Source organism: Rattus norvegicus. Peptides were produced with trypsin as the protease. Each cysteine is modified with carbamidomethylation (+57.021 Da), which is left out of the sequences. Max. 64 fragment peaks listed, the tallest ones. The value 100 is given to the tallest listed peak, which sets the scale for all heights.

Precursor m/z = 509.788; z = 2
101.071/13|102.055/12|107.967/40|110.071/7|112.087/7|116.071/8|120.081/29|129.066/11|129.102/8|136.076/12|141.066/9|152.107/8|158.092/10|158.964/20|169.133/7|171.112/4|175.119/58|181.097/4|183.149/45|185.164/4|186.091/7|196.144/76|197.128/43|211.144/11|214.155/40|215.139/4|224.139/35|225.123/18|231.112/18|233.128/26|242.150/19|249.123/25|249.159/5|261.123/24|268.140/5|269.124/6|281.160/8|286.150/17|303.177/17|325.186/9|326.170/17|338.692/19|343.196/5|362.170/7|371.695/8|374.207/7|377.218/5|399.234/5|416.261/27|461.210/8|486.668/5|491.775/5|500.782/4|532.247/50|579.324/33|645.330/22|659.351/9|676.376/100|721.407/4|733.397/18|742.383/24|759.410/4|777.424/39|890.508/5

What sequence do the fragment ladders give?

From precursor m/z 509.788 and charge 2+, the neutral mass comes to 1017.561 Da.

y series (read from the C-terminus; start 19.018, water plus a proton):
y1 175.119: +156.101 = R
y2 303.177: +128.058 = Q
y3 416.261: +113.084 = L/I
y4 579.324: +163.063 = Y
y5 676.376: +97.052 = P
y6 777.424: +101.048 = T
y7 890.508: +113.084 = L/I
From the last y ion to the whole peptide (MH+): 128.06 = Q

Start at 1.007 (a proton) and follow the b series from the N-terminus:
b2 242.150: +241.143 = maybe L/I + Q; order not shown
b3 343.196: +101.046 = T

The peptide comes out as QLTPYIQR, calculated mass 1017.561 Da. The masses do not tell L from I, so that choice is not read from the ladders.

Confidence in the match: very strong, 99%
Fragment annotation: 101.07 -> a1+; 112.09 -> imm R-NH3; 136.08 -> imm Y; 158.09 -> y1-NH3+; 175.12 -> y1+; 197.13 -> internal LT-H2O; 214.16 -> a2+; 215.14 -> internal LT; 224.14 -> b2-H2O+; 225.12 -> b2-NH3+; 233.13 -> internal PY-CO; 242.15 -> b2+; 261.12 -> internal PY; 286.15 -> y2-NH3+; 303.18 -> y2+; 325.19 -> b3-H2O+; 326.17 -> b3-NH3+; 338.69 -> y5++; 343.20 -> b3+; 362.17 -> internal TPY; 374.21 -> internal PYI; 399.23 -> y3-NH3+; 416.26 -> y3+; 500.78 -> precursor-H2O++; 579.32 -> y4+; 659.35 -> y5-NH3+; 676.38 -> y5+; 759.41 -> y6-H2O+; 777.42 -> y6+; 890.51 -> y7+